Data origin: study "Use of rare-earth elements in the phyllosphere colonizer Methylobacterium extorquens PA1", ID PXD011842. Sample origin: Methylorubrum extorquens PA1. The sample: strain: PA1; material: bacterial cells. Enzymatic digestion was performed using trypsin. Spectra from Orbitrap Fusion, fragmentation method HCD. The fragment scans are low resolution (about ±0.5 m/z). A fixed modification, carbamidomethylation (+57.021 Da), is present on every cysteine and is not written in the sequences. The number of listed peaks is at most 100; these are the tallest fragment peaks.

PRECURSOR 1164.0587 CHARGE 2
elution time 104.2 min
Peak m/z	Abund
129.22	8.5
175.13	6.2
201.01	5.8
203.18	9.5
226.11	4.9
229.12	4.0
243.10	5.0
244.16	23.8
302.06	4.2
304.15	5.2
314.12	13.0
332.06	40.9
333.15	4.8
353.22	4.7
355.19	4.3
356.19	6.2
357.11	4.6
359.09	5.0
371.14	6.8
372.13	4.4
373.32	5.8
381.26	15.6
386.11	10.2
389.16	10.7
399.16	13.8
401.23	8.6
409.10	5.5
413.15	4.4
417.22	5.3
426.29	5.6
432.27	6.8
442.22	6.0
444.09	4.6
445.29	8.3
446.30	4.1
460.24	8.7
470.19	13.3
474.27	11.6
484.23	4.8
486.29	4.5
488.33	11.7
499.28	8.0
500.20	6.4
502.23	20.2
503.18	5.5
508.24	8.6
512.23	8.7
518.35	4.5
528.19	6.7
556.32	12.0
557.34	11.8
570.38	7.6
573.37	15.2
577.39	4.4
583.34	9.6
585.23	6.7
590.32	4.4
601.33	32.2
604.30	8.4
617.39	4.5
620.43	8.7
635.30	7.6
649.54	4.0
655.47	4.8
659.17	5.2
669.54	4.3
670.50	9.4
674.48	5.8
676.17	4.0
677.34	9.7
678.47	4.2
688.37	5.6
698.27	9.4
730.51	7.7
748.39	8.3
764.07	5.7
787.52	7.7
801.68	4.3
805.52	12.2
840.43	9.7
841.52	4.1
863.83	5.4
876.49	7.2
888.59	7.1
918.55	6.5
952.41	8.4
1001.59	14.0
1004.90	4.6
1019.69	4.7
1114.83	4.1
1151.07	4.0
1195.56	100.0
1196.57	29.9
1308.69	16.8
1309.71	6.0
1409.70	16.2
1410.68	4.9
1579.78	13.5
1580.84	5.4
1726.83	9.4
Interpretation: MAELGVFGITIPEEYGGMGMPK (toss-up) or MAELGVFGLTIPEEYGGMGMPK (toss-up)
Mass alone cannot separate the I and L versions.
Ion assignments, assuming the first:
mz,ion
129.22,y1-H2O
175.13,a2
203.18,b2
226.11,y2-H2O
244.16,y2
304.15,a3
314.12,b3-H2O
332.06,b3
417.22,a4
432.27,y4
445.29,b4
474.27,a5
484.23,b5-H2O
502.23,b5
503.18,b5 13C
573.37,a6
583.34,b6-H2O
601.33,b6
620.43,y6
677.34,y7
678.47,y7 13C
730.51,b7-H2O
748.39,b7
787.52,b8-H2O
805.52,b8
840.43,y8
841.52,y8 13C
918.55,b9
952.41,y9-NH3
1001.59,b10-H2O
1019.69,b10
1195.56,y11
1196.57,y11 13C
1308.69,y12
1309.71,y12 13C
1409.70,y13
1410.68,y13 13C
1579.78,y15
1580.84,y15 13C
1726.83,y16